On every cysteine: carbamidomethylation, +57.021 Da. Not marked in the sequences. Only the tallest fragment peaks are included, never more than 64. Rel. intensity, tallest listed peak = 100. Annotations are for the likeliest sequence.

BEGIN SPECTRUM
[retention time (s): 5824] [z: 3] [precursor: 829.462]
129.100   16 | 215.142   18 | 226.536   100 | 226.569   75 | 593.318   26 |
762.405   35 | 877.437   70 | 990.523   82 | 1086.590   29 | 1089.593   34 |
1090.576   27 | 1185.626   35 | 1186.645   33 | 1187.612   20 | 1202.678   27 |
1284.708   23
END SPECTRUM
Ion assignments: 215.142 [b2]; 593.318 [b11++]; 762.405 [y7]; 877.437 [y8]; 990.523 [y9]; 1089.593 [y10]; 1185.626 [b11]; 1202.678 [y11]; 1284.708 [b12]
Potential peptides:
* TIEAIEKSDVVVLVIDSTQGITR (90%)
Mods: none
Theoretical neutral mass: 2485.3639 Da
Intensity explained: 54%
Backbone bonds with an ion: 7 of 22
Measured neutral mass: 2485.364 Da

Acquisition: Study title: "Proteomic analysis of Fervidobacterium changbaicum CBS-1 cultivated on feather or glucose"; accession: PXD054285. The sample is from Fervidobacterium changbaicum. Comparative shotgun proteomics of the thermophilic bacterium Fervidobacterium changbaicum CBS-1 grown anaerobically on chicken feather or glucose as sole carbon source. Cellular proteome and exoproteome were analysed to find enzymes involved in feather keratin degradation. Experimental condition: strain: CBS-1; genome: CP026721. Proteolysis was carried out with trypsin. Mass spectrometer: Orbitrap Exploris 480.